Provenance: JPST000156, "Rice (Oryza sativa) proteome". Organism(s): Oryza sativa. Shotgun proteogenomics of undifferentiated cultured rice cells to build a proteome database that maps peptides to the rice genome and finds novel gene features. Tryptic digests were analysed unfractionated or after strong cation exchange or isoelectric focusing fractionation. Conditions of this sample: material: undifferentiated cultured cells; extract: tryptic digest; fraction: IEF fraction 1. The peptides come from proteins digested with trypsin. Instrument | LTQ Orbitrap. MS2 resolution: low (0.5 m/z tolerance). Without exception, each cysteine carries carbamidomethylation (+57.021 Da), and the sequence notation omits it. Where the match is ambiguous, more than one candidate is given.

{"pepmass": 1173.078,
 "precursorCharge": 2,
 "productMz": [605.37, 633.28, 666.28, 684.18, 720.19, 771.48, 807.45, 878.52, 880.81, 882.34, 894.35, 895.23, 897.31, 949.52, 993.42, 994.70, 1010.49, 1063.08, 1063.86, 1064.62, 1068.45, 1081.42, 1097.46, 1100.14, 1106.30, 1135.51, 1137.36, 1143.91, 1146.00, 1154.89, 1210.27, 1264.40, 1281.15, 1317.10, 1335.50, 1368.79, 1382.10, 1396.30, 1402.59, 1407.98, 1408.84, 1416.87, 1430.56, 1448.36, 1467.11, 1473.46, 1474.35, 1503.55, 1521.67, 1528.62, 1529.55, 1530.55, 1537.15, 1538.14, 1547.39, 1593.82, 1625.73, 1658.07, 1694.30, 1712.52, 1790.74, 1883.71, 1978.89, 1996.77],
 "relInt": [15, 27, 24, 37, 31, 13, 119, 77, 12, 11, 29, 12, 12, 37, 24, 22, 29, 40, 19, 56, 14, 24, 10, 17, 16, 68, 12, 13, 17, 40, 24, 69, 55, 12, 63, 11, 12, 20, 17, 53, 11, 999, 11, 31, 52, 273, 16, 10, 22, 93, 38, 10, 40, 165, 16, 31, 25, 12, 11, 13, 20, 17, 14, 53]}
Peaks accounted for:
633.28	y6
720.19	y7 +S
807.45	y8 +S
878.52	y9 +A
949.52	y10 +A
1135.51	y12 +AD
1335.50	y14 +AE
1010.49	b9
1081.42	b10 +A
1625.73	b16
1996.77	b20
993.42	b9-NH3
1521.67	b15-NH3
Interpretation: AEQLINEVLAEADAASSGNLSSR
Probability: 0.99
Explained intensity: 19%; Bond coverage: 9 of 22; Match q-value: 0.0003; From protein: K Homology domain-containing protein (OsJ_05944, B9F4C9); Protein's organism: Oryza sativa; Precursor neutral mass: 2344.141 Da; Order not shown by the fragments: A1-L9, A12-D13, G18-L20, S21-R23